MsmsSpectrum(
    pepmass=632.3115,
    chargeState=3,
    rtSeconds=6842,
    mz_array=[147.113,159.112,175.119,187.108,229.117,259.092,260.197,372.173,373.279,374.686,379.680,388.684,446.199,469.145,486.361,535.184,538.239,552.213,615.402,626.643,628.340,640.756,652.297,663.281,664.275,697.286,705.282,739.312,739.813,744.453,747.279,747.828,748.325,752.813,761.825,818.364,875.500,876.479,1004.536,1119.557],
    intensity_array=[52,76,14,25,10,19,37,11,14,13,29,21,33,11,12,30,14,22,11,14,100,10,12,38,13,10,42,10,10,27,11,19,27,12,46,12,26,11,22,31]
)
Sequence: M[Oxidation]FE[Dehydrated]EKLDEMEELLLK (prob. 45%); else M[Oxidation]FEE[Dehydrated]KLDEMEELLLK (prob. 45%)
Protein match: Oligopeptidase F (BATR1942_03410, A0ABM5LV82); Protein positions: 652-666; Taxon: Bacillus atrophaeus; Measured neutral mass: 1893.913 Da
Explained peaks (first sequence): 147.113: y1+ | 761.825: b12++ | 705.282: b11++ | 663.281: b5+ | 260.197: y2+ | 446.199: b7++ | 1119.557: y9+ | 535.184: b4+ | 379.680: b6-H2O++ | 744.453: y6+ | 875.500: y7+ | 1004.536: y8+ | 388.684: b6++ | 259.092: internal EE | 626.643: parent-NH3+++ | 373.279: y3+ | 486.361: y4+ | 818.364: b13++ | 752.813: b12-H2O++ | 372.173: internal EEL | 615.402: y5+ | 229.117: internal LD | 640.756: b10++

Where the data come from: Sample species: Bacillus atrophaeus ATCC 9372. Recorded for this sample: strain: ATCC 9372; material: spores; extract: SDS-PAGE single band, trypsin digest. The protease here was trypsin. Spectra from Q Exactive HF.